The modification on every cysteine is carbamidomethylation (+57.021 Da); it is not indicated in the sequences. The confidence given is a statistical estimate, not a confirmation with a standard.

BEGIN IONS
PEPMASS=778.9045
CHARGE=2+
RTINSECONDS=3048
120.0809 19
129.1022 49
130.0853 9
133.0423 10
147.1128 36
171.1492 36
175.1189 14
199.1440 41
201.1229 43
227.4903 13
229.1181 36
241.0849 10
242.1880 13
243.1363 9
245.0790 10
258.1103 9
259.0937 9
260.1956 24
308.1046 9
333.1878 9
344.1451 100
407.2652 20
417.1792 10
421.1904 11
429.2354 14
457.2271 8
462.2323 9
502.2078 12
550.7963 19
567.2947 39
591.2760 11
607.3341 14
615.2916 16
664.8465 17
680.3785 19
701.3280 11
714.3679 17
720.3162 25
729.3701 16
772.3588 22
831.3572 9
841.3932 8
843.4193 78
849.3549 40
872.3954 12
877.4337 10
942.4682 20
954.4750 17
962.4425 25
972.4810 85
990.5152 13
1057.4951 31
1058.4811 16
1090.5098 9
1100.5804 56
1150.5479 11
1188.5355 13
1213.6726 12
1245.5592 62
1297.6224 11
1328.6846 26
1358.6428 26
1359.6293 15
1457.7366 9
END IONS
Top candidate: VEDLKEYICFLK
Assignment confidence: 99%
Theoretical neutral mass: 1555.7956 Da | Mass error: -0.8 ppm | Bond coverage: 11 of 11 | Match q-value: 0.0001 | Source protein: Keratin, type II cytoskeletal 78 (KRT78, A6QNX5) | Location: 230-241 | Order not fixed by the main ion series: none
Peaks accounted for: 120.0809 (immonium F); 129.1022 (y1-H2O); 130.0853 (y1-NH3); 133.0423 (immonium C(cam)); 147.1128 (y1); 201.1229 (a2); 229.1181 (b2); 242.1880 (y2-H2O); 245.0790 (internal ED); 260.1956 (y2); 308.1046 (internal CF); 344.1451 (b3); 407.2652 (y3); 421.1904 (internal ICF); 429.2354 (a4); 457.2271 (b4); 550.7963 (y8++); 567.2947 (y4); 607.3341 (y9++); 664.8465 (y10++); 680.3785 (y5); 714.3679 (b6); 729.3701 (y11++); 877.4337 (b7); 954.4750 (y7-H2O); 972.4810 (y7); 990.5152 (b8); 1100.5804 (y8); 1150.5479 (b9); 1213.6726 (y9); 1297.6224 (b10); 1328.6846 (y10); 1457.7366 (y11)
Apparently also in the isolation window: MQQNIQELEEQLEEEESAR (3+), giving 175.1189 (y1); 333.1878 (y3); 462.2323 (y4); 502.2078 (b4); 591.2760 (y5); 615.2916 (b5); 720.3162 (y6); 849.3549 (y7); 872.3954 (b7); 962.4425 (y8)

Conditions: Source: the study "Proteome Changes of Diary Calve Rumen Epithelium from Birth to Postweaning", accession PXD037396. Sample: Bos taurus. Sample conditions: strain: Holstein; material: rumen epithelium. Protein digestion was performed with trypsin. Instrument = Q Exactive HF; fragmentation = HCD.